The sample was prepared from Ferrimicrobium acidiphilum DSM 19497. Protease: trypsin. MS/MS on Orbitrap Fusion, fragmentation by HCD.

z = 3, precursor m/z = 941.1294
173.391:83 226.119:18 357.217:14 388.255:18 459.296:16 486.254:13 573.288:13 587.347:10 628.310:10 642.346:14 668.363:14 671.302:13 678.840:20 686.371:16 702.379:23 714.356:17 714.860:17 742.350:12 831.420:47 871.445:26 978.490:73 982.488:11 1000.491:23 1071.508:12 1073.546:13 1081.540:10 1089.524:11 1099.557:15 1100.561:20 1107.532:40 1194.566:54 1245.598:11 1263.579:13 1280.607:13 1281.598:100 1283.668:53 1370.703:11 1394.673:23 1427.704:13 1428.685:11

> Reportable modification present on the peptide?
Yes. On the peptide: deamidation on Q18.

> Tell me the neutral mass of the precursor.
Neutral mass: 2820.366 Da; formula: (m/z − 1.00728) × 3.

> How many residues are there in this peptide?
Residue count: 27.

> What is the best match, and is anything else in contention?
{"ATAIESINAEVQEALSSQ[Deamidated]FEDQAGAIK": "very high"}

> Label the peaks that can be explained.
[(226.119, "b3-H2O"), (357.217, "b4"), (388.255, "y4"), (459.296, "y5"), (486.254, "b5"), (573.288, "b6"), (587.347, "y6"), (668.363, "b7-H2O"), (686.371, "b7"), (702.379, "y7"), (831.420, "y8"), (871.445, "b9"), (978.490, "y9"), (982.488, "b10-H2O"), (1000.491, "b10"), (1081.540, "b11-H2O"), (1089.524, "y10-H2O"), (1099.557, "b11"), (1100.561, "b11 isotope"), (1107.532, "y10"), (1194.566, "y11"), (1263.579, "y12-H2O"), (1281.598, "y12"), (1394.673, "y13"), (1427.704, "b14")]

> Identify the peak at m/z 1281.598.
m/z 1281.598 corresponds to y12, i.e. the last 12 residues (SSQFEDQAGAIK), charge 1+.

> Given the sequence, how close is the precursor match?
Error in ppm: -0.1 (calculated m/z 941.1294).